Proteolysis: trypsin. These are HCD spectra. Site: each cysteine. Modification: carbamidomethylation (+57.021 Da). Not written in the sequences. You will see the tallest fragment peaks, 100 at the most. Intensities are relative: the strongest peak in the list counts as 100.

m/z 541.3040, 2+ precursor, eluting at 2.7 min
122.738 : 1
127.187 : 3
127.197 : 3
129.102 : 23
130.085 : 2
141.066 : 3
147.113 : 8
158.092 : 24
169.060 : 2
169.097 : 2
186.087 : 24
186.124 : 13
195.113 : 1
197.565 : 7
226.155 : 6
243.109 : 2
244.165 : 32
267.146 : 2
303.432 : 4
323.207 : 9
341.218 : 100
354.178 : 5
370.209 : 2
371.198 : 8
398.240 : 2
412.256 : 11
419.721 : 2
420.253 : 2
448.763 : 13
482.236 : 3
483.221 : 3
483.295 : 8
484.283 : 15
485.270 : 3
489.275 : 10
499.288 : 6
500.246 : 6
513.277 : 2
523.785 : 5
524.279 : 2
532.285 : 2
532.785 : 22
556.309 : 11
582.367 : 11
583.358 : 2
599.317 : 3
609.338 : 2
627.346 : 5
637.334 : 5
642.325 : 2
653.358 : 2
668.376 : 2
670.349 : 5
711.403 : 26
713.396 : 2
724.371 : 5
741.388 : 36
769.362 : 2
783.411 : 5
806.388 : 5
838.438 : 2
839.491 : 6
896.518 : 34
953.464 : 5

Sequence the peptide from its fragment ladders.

A neutral mass of 1080.593 Da follows from the precursor at m/z 541.3040 with charge 2+.

y ladder as read from the C-terminus, with water plus a proton (19.018) as the base:
y1 147.113: +128.095 = K
y2 244.165: +97.052 = P
y3 341.218: +97.053 = P
y4 412.256: +71.038 = A
y5 483.295: +71.039 = A
y6 582.367: +99.072 = V
y7 711.403: +129.036 = E
y8 839.491: +128.088 = K
y9 896.518: +57.027 = G
From the final y ion to the whole peptide (MH+): 185.08 = a mass that would fit A + N, or G + Q

The b series is read from the N-terminus and starts from a proton (1.007):
b2 186.087: +185.080 = a mass that would fit A + N, or G + Q
b3 243.109: +57.022 = G
b4 371.198: +128.089 = K
b5 500.246: +129.048 = E
b6 599.317: +99.071 = V
b7 670.349: +71.032 = A
b8 741.388: +71.039 = A
b9 838.438: +97.050 = P
Final b -> MH+ less water: 225.15 = a mass that would fit K + P

Result: {185.080}GKEVAAPPK, incomplete where a mass is shown.

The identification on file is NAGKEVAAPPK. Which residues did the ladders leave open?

185.080 Da is NA, whose residues add up to 185.080.
Its calculated mass is 1080.593 Da, and the precursor gives 1080.593.

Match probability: 0.99
Annotation: y(1) +K = 147.113; y(2) +P = 244.165; y(3) +P = 341.218; y(4) +A = 412.256; y(5) +A = 483.295; y(6) +V = 582.367; y(7) +E = 711.403; y(8) +K = 839.491; y(8)++ = 420.253; y(9) +G = 896.518; y(9)++ = 448.763; y(10)++ +A = 484.283; b(2) +NA = 186.087; b(3) +G = 243.109; b(4) +K = 371.198; b(5) +E = 500.246; b(6) +V = 599.317; b(7) +A = 670.349; b(8) +A = 741.388; b(9) +P = 838.438; b(9)++ = 419.721; y(1)-H2O = 129.102; y(1)-NH3 = 130.085; y(2)-H2O = 226.155; y(3)-H2O = 323.207; b(2)-NH3 = 169.060; b(4)-NH3 = 354.178; b(5)-H2O = 482.236; b(5)-NH3 = 483.221; b(8)-NH3 = 724.371; a(2) = 158.092; a(8) = 713.396; precursor-NH3++ = 532.785; internal AP = 169.097; internal GK = 186.124; internal PP = 195.113